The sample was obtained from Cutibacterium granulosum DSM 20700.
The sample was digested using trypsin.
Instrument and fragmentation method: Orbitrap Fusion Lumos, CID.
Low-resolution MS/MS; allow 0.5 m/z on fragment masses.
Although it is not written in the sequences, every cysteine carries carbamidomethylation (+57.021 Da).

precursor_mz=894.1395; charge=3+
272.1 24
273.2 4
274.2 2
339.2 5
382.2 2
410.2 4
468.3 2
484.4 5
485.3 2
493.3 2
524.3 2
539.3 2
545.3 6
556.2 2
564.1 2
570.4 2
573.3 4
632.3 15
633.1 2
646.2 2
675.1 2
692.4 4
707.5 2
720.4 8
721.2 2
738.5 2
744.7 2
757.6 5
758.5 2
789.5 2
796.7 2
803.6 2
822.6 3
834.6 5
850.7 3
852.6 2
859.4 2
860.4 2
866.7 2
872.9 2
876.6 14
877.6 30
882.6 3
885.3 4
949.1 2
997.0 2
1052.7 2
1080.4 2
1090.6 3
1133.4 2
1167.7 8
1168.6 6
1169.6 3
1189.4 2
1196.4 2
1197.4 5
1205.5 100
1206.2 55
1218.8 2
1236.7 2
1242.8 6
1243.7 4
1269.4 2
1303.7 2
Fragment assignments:
ion	m/z
y2	272.1
y10	1303.7
y12 2+	757.6
b10	1167.7
b15 2+	882.6
b20 2+	1205.5
b10 M+1	1168.6
Putative peptide: TLILNFNVHDPITREPYNRDPR [0.90]
Mods: none
Precursor mass error: +3.2 ppm
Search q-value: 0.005
Protein match: Glutamine synthetase (H641_07422, U1F9V5)
Position in protein: 87-108
Organism: Cutibacterium granulosum
Stretches of unproven order: T1-D10, P11-I12, T13-E15, P16-D20, P21-R22